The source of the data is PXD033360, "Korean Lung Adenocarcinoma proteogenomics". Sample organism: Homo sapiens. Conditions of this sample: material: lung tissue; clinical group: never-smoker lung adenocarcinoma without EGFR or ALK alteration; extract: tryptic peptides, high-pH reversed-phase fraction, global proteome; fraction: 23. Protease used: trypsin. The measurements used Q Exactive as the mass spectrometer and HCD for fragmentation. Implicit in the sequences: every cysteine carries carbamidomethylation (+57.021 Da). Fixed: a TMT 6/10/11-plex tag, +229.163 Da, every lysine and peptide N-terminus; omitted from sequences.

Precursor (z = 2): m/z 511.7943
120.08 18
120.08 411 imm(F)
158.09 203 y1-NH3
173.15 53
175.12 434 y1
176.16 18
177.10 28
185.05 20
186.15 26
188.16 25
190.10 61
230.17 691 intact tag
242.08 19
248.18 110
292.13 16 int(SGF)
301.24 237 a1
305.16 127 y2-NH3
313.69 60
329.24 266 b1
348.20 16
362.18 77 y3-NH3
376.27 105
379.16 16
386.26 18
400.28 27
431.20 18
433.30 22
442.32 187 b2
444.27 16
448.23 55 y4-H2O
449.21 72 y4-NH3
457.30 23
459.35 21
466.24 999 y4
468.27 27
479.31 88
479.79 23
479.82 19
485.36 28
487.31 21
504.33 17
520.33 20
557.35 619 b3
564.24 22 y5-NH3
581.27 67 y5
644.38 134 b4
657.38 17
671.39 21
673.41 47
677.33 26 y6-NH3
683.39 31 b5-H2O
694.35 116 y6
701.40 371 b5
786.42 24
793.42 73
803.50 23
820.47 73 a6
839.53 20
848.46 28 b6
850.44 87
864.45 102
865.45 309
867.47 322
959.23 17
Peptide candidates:
1) VLDSGFR	confident
Modifications: only the fixed ones
Chemical formula: C43[13C]4H76N11[15N]O13
Calculated monoisotopic mass: 1021.5759 Da
Precursor error: -1.8 ppm
Explained intensity: 72%
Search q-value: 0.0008
Taxon: Homo sapiens
Residues whose order the peaks leave open: none